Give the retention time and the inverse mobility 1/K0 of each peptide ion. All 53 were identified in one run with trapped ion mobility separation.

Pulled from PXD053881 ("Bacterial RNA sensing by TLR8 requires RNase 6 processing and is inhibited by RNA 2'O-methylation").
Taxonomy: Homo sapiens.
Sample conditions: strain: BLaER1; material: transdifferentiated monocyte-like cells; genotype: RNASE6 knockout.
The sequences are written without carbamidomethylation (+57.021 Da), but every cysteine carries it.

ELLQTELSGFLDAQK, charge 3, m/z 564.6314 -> 1/K0 0.843, RT 84.6 min
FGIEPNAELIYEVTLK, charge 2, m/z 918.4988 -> 1/K0 1.125, RT 87.1 min
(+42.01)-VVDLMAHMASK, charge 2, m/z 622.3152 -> 1/K0 0.954, RT 67.0 min
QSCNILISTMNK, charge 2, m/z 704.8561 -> 1/K0 0.994, RT 47.0 min
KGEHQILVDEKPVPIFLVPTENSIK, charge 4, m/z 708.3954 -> 1/K0 0.810, RT 74.3 min
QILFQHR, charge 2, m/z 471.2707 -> 1/K0 0.830, RT 15.5 min
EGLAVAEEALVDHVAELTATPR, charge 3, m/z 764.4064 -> 1/K0 1.019, RT 87.1 min
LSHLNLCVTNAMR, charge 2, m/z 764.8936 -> 1/K0 1.024, RT 48.0 min
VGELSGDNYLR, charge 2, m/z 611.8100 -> 1/K0 0.943, RT 38.2 min
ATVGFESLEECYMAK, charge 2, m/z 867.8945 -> 1/K0 1.111, RT 71.0 min
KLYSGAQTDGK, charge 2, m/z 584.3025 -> 1/K0 0.900, RT 6.4 min
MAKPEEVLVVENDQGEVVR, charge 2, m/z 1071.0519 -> 1/K0 1.199, RT 52.5 min
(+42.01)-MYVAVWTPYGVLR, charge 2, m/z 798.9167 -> 1/K0 1.035, RT 92.6 min
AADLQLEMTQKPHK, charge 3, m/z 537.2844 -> 1/K0 0.817, RT 22.5 min
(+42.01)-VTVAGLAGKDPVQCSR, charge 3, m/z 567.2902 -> 1/K0 0.805, RT 35.5 min
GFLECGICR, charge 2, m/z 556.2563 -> 1/K0 0.881, RT 43.1 min
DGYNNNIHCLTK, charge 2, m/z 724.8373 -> 1/K0 0.990, RT 20.3 min
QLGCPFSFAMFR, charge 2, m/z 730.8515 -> 1/K0 0.997, RT 84.7 min
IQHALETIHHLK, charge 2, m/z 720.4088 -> 1/K0 1.034, RT 13.5 min
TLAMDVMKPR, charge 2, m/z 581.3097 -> 1/K0 0.946, RT 34.3 min
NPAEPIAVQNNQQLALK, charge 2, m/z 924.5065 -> 1/K0 1.109, RT 50.7 min
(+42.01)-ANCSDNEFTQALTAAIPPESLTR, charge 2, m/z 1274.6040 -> 1/K0 1.307, RT 85.9 min
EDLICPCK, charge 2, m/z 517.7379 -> 1/K0 0.829, RT 25.0 min
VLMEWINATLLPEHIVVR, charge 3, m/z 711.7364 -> 1/K0 0.969, RT 88.2 min
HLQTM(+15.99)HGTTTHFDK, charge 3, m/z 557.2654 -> 1/K0 0.816, RT 6.3 min
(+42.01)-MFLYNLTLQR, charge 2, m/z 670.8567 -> 1/K0 0.957, RT 90.7 min
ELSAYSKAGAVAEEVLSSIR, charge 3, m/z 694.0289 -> 1/K0 0.855, RT 79.0 min
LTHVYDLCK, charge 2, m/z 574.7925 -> 1/K0 0.885, RT 22.2 min
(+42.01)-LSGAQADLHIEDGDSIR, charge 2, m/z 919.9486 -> 1/K0 1.151, RT 60.3 min
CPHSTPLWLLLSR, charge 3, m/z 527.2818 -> 1/K0 0.777, RT 77.2 min
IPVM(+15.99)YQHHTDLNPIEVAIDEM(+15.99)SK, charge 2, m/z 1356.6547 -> 1/K0 1.409, RT 83.6 min
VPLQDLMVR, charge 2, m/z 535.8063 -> 1/K0 0.870, RT 60.0 min
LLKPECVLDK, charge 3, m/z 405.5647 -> 1/K0 0.731, RT 34.6 min
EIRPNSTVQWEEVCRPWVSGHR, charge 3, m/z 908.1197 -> 1/K0 0.980, RT 55.2 min
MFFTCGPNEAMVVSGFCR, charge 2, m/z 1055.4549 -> 1/K0 1.176, RT 82.3 min
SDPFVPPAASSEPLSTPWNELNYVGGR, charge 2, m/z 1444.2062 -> 1/K0 1.369, RT 86.9 min
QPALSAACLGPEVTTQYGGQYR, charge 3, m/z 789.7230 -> 1/K0 1.050, RT 66.3 min
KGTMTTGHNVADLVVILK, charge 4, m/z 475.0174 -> 1/K0 0.773, RT 62.5 min
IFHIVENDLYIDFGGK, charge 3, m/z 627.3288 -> 1/K0 0.904, RT 31.5 min
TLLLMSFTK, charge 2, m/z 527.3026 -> 1/K0 0.862, RT 74.8 min
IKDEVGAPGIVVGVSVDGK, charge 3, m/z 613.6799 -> 1/K0 0.869, RT 57.4 min
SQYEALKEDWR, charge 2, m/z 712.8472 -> 1/K0 0.994, RT 35.0 min
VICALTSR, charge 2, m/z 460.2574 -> 1/K0 0.808, RT 36.2 min
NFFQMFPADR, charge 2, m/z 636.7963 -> 1/K0 0.913, RT 76.2 min
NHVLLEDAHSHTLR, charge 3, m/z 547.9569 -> 1/K0 0.836, RT 14.7 min
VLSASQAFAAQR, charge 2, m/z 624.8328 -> 1/K0 0.927, RT 34.7 min
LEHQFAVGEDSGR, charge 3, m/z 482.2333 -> 1/K0 0.773, RT 19.3 min
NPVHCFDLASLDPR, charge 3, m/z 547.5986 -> 1/K0 0.818, RT 62.9 min
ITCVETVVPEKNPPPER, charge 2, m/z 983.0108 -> 1/K0 1.165, RT 32.5 min
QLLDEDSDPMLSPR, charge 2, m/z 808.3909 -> 1/K0 1.038, RT 60.4 min
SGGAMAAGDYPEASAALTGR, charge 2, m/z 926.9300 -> 1/K0 1.120, RT 51.9 min
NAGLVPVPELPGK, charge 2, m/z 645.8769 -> 1/K0 0.942, RT 65.8 min
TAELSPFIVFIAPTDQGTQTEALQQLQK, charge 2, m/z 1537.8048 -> 1/K0 1.473, RT 90.5 min